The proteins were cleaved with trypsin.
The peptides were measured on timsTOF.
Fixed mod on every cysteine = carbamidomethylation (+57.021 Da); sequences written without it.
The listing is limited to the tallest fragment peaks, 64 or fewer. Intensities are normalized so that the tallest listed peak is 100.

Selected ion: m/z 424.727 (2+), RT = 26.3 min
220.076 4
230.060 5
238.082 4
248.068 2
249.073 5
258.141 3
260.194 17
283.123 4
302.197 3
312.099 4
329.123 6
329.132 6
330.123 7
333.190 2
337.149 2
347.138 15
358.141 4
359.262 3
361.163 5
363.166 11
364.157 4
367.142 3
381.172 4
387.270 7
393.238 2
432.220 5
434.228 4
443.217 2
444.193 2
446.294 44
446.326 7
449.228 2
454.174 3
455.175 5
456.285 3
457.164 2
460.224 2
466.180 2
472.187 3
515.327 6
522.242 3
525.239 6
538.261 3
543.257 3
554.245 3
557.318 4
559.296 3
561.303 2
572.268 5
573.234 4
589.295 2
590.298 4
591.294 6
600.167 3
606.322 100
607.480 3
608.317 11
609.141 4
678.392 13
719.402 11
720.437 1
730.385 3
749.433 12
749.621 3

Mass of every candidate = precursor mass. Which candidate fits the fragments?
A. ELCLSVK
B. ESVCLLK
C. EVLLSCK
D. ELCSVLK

Candidate D.

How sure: confident
Ions assigned: 260.19 = y2 | 359.26 = y3 | 446.29 = y4 | 606.32 = y5 | 719.40 = y6 | 589.30 = y5-NH3 | 248.07 = internal CS | 329.12 = internal CSV-H2O | 347.14 = internal CSV